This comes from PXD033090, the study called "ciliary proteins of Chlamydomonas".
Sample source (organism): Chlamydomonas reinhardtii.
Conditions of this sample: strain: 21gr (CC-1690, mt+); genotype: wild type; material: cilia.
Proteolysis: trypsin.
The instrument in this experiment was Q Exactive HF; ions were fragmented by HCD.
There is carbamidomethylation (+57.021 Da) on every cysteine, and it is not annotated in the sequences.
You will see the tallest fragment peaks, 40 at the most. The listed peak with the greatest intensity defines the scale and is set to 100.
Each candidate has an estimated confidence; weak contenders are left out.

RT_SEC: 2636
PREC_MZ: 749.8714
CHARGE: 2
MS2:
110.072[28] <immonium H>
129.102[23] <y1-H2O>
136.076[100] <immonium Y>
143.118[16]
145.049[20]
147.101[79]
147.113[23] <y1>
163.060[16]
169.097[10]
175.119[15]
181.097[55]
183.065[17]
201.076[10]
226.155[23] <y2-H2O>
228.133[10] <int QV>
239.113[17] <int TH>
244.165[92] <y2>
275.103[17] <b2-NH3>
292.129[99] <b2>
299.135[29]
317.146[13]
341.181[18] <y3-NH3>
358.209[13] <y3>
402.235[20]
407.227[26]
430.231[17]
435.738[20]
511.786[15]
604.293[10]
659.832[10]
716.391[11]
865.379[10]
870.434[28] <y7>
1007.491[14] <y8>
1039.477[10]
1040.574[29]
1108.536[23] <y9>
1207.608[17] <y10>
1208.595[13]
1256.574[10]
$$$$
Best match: YQVTHTYTFNPK
Posterior probability: 99%
Modifications: none
Formula: C70H99N17O20
Precursor mass error: +2.0 ppm
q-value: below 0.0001
Residues whose order the peaks leave open: Y1-Q2, T6-F9